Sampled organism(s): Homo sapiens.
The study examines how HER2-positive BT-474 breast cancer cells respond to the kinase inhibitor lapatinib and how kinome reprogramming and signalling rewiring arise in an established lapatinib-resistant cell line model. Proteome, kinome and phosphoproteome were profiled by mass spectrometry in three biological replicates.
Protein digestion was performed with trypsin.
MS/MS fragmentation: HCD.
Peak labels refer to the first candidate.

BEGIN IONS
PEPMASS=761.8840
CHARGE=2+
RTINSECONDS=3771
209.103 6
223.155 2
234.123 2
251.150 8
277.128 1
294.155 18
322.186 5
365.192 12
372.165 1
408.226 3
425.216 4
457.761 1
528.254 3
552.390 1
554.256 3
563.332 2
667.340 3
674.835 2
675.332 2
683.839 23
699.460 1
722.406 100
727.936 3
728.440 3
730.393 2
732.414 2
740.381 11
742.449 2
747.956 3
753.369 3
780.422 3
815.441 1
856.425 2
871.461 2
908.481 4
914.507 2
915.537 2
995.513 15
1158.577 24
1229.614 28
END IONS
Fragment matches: 425.216 is y3 +SYR; 554.256 is y4 +E; 667.340 is y5 +L; 780.422 is y6 +L; 908.481 is y7 +Q; 995.513 is y8 +S; 1158.577 is y9 +Y; 1229.614 is y10 +A; 683.839 is y11++ +H; 294.155 is b2 +(+43.01)-IH; 365.192 is b3 +A; 528.254 is b4 +Y; 856.425 is b7 +SQL; 674.835 is b11++; 675.332 is y11-NH3++; 753.369 is prec-NH3++; 209.103 is int. HA; 372.165 is int. HAY
Peptide call: (+43.01)-IHAYSQLLESYR - 99%
Formula: C68H103N19O21; Monoisotopic mass: 1521.7576 Da; Bonds covered: 10 of 11; Protein match: 26S proteasome non-ATPase regulatory subunit 6 (PSMD6, Q15008)